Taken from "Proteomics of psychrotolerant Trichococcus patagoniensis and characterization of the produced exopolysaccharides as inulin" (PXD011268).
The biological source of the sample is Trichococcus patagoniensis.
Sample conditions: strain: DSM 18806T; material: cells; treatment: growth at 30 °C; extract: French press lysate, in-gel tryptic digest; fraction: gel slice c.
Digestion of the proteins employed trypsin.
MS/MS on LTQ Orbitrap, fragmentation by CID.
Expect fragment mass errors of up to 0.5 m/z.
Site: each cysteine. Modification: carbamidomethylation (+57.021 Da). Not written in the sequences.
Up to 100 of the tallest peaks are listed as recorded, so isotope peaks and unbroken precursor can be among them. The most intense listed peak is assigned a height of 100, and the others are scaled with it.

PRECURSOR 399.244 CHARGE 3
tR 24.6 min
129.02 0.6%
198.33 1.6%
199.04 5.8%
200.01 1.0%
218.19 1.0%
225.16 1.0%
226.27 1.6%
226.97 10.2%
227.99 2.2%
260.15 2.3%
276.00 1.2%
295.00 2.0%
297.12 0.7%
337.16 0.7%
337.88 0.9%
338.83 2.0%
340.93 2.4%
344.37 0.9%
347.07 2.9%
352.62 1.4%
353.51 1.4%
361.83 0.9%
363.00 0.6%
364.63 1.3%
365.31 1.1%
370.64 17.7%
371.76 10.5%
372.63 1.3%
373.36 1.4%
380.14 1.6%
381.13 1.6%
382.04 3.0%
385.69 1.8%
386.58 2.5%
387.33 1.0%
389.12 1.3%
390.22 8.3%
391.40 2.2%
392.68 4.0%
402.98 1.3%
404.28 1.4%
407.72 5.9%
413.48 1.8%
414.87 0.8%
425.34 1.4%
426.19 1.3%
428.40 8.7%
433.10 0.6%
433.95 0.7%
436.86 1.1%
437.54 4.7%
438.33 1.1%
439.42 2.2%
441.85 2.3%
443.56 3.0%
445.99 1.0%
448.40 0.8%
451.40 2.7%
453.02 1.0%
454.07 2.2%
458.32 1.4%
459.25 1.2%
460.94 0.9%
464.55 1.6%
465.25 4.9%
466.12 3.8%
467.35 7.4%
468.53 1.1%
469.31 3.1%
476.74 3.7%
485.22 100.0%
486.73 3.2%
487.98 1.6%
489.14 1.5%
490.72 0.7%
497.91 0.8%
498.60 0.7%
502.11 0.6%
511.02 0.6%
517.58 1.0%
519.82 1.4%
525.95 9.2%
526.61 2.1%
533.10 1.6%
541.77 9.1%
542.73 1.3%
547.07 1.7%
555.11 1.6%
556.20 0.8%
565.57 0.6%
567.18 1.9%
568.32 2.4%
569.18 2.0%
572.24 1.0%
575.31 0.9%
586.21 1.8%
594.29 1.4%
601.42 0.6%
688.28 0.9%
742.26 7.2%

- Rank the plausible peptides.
    LLNLPQDVKR, probability 0.95

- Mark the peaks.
  199.04 a2 | 226.97 b2 | 340.93 b3 | 428.40 y7²⁺ | 454.07 b4 | 485.22 y8²⁺ | 541.77 y9²⁺ | 742.26 y6

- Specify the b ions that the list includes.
  b2, b3 and b4.